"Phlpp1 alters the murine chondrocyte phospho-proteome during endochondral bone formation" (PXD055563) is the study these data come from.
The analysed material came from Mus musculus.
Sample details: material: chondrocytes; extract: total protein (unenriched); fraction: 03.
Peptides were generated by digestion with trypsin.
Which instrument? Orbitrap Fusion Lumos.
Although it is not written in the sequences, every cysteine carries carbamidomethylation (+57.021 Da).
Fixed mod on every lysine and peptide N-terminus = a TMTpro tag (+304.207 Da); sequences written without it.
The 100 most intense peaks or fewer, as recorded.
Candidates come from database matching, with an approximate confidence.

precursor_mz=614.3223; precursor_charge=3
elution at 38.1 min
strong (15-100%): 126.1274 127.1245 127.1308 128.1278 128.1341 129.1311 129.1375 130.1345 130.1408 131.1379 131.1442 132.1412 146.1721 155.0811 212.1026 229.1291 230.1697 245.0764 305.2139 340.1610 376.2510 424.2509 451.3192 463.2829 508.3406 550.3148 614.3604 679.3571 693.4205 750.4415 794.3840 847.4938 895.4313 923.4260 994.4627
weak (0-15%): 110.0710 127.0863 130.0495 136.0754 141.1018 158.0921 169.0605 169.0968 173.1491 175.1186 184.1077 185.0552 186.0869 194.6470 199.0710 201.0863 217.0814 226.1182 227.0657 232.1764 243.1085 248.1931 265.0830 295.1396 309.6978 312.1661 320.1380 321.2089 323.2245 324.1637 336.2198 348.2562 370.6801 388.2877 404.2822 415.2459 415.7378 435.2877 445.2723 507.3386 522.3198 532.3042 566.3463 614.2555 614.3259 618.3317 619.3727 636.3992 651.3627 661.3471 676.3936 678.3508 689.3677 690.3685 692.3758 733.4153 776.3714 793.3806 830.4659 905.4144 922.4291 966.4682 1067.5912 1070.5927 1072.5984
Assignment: ASSEDEAPGGQGK, probability 0.99
Modifications: only the fixed ones | Calculated monoisotopic mass: 1839.9460 Da | Precursor mass error: -0.5 ppm | Bonds covered: 12 of 12 | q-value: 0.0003
Assignments:
451.3192	y1
508.3406	y2
636.3992	y3
693.4205	y4
750.4415	y5
847.4938	y6
424.2509	y6++
376.2510	b1
463.2829	b2
550.3148	b3
679.3571	b4
794.3840	b5
923.4260	b6
994.4627	b7
619.3727	y3-NH3
676.3936	y4-NH3
733.4153	y5-NH3
830.4659	y6-NH3
415.7378	y6-NH3++
445.2723	b2-H2O
532.3042	b3-H2O
661.3471	b4-H2O
776.3714	b5-H2O
905.4144	b6-H2O
348.2562	a1
435.2877	a2
522.3198	a3
651.3627	a4
895.4313	a6
966.4682	a7
614.3259	precursor+++
127.0863	int(PG-CO)
141.1018	int(AP-CO)
155.0811	int(PG)
158.0921	int(GQ-CO)
169.0968	int(AP)
186.0869	int(GQ)
199.0710	int(SE-H2O)
201.0863	int(EA)
212.1026	int(PGG)
217.0814	int(SE)
226.1182	int(APG)
227.0657	int(ED-H2O)
243.1085	int(GGQ)
245.0764	int(ED)
340.1610	int(PGGQ)
305.2139	tag ion
126.1274	reporter
127.1245	reporter
127.1308	reporter
128.1278	reporter
128.1341	reporter
129.1311	reporter
129.1375	reporter
130.1345	reporter
130.1408	reporter
131.1379	reporter
131.1442	reporter
132.1412	reporter